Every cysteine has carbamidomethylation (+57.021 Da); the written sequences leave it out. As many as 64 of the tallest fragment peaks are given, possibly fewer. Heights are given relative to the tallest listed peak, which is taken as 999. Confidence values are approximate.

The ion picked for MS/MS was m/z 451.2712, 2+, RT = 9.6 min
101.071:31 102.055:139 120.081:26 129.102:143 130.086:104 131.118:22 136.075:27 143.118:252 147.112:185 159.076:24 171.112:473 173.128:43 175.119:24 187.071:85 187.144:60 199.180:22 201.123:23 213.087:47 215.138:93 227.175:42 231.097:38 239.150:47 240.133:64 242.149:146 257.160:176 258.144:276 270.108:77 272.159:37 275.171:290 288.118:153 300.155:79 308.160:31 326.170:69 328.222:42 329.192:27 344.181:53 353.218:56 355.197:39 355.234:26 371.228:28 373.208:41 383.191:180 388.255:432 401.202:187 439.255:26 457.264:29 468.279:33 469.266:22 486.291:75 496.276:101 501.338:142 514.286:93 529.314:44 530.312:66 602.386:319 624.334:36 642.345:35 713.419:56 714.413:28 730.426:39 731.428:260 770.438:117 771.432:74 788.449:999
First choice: LGETILQK (confidence 99%)
Modified residues: none
Elemental formula: C40H72N10O13
Calculated monoisotopic mass: 900.5280 Da
Explained intensity: 88%
Protein match: Succinate--CoA ligase [ADP/GDP-forming] subunit alpha, mitochondrial (scsA, P36967)
Neutral mass: 900.528 Da
Order not fixed by the main ion series: none
Assignments: {"101.071": "Imm-Q", "102.055": "Imm-E", "129.102": "y1-H2O", "130.086": "y1-NH3", "143.118": "a2", "147.112": "y1", "159.076": "internal GE-CO", "171.112": "b2", "187.071": "internal GE", "187.144": "internal TI-CO", "199.180": "internal IL-CO", "213.087": "internal ET-H2O", "215.138": "internal TI", "227.175": "internal IL", "231.097": "internal ET", "242.149": "internal LQ", "257.160": "y2-H2O", "258.144": "y2-NH3", "270.108": "internal GET-H2O", "272.159": "a3", "275.171": "y2", "288.118": "internal GET", "300.155": "b3", "326.170": "internal ETI-H2O", "328.222": "internal TIL", "344.181": "internal ETI", "355.234": "internal ILQ", "371.228": "y3-NH3", "373.208": "a4", "383.191": "b4-H2O", "388.255": "y3", "401.202": "b4", "457.264": "internal ETIL", "486.291": "a5", "496.276": "b5-H2O", "501.338": "y4", "514.286": "b5", "602.386": "y5", "713.419": "y6-H2O", "731.428": "y6", "770.438": "y7-H2O", "788.449": "y7"}

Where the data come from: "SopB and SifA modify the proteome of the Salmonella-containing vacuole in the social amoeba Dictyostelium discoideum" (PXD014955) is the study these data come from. The study's record names Dictyostelium discoideum and Salmonella enterica subsp. enterica serovar Typhimurium str. 14028S. Sample details: fraction: gel slice 7. Digest: trypsin. Instrument: Q Exactive (fragmentation by HCD).